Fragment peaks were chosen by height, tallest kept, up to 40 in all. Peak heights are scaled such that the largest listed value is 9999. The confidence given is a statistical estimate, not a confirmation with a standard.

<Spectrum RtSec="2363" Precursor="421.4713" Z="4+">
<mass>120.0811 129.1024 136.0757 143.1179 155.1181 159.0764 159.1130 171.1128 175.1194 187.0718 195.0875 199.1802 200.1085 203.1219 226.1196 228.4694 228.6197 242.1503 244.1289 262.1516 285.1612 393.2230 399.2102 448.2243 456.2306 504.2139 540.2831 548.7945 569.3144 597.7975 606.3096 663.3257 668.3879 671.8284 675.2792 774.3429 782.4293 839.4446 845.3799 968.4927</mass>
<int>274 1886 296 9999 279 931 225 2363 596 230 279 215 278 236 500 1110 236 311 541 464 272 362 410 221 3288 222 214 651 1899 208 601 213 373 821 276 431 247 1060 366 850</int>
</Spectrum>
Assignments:
175.1194 y1
262.1516 y2
399.2102 y3
200.1085 y3 2+
456.2306 y4
228.6197 y4 2+
569.3144 y5
285.1612 y5 2+
668.3879 y6
782.4293 y7
839.4446 y8
968.4927 y9
548.7945 y10 2+
606.3096 y11 2+
671.8284 y12 2+
448.2243 y12 3+
171.1128 b2
242.1503 b3
540.2831 y10-NH3 2+
597.7975 y11-NH3 2+
663.3257 y12-NH3 2+
143.1179 a2
159.0764 int. EG-CO
187.0718 int. EG
195.0875 int. GH
244.1289 int. DK
504.2139 int. MDKE
Peptide: GIAVMDKEGNVLGHSR - 0.99
Mods: none
Chemical formula: C70H119N23O23S
Mass error: -0.5 ppm
Share of listed intensity explained: 81%
Bonds covered: 14 of 15
From protein: Sideroflexin-4 (SFXN4, Q6P4A7)

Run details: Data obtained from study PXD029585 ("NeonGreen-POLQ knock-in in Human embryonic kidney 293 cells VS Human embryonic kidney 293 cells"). This sample is of Homo sapiens origin. Sample details: strain: HEK-293T; material: nuclear extract; extract: mNeonGreen-Trap immunoprecipitation. Digestion was done with trypsin. Which instrument and fragmentation? Orbitrap Exploris 480 and HCD.